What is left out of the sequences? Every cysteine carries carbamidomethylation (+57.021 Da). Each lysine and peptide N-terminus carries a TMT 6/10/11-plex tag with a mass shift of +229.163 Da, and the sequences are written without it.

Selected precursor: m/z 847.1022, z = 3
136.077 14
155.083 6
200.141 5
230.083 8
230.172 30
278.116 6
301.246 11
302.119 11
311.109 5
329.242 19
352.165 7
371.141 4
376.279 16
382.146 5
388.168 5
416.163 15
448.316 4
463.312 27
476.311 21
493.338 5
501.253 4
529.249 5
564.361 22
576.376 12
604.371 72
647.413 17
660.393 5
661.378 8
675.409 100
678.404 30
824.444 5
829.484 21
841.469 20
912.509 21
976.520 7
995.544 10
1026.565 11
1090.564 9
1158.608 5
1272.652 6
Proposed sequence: VFQAPGM[Oxidation]NINYM[Oxidation]AYNTSK
Certainty: 99%
Close rivals: -
Formula: C107[13C]8H177N25[15N]2O33S2; Theoretical neutral mass: 2538.2653 Da; Precursor mass error: +7.7 ppm; Bond coverage: 13 of 17; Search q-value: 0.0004; Protein: 4-phytase (Dhaf_0453, B8G1Z7); Protein positions: 280-297; Taxon: Desulfitobacterium hafniense; Measured neutral mass: 2538.285 Da
Peak labels:
136.077 14 immonium Y
155.083 6 internal PG
200.141 5 n/a
230.083 8 n/a
230.172 30 intact tag
278.116 6 internal NY
301.246 11 a(1)+
302.119 11 internal PGM[Oxidation]
311.109 5 internal YM[Oxidation]
329.242 19 b(1)+
352.165 7 n/a
371.141 4 n/a
376.279 16 y(1)+
382.146 5 internal YM[Oxidation]A
388.168 5 n/a
416.163 15 internal PGM[Oxidation]N
448.316 4 a(2)+
463.312 27 y(2)+
476.311 21 b(2)+
493.338 5 n/a
501.253 4 n/a
529.249 5 internal PGM[Oxidation]NI
564.361 22 y(3)+
576.376 12 a(3)+
604.371 72 b(3)+
647.413 17 a(4)+
660.393 5 y(4)-H2O+
661.378 8 y(4)-NH3+
675.409 100 b(4)+
678.404 30 y(4)+
824.444 5 y(5)-NH3+
829.484 21 b(6)+
841.469 20 y(5)+
912.509 21 y(6)+
976.520 7 b(7)+
995.544 10 y(7)-CH4SO+
1026.565 11 b(8)-CH4SO+
1090.564 9 b(8)+
1158.608 5 y(8)-CH4SO+
1272.652 6 y(9)-CH4SO+

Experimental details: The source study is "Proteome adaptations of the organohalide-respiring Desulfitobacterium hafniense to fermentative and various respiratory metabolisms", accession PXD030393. The sample was obtained from Desulfitobacterium hafniense DCB-2. Conditions of this sample: strain: DCB-2; material: cells; extract: OFF-Gel peptide fraction; fraction: 12. Protein digestion was performed with trypsin. Run on Orbitrap Fusion Lumos, fragmented with HCD.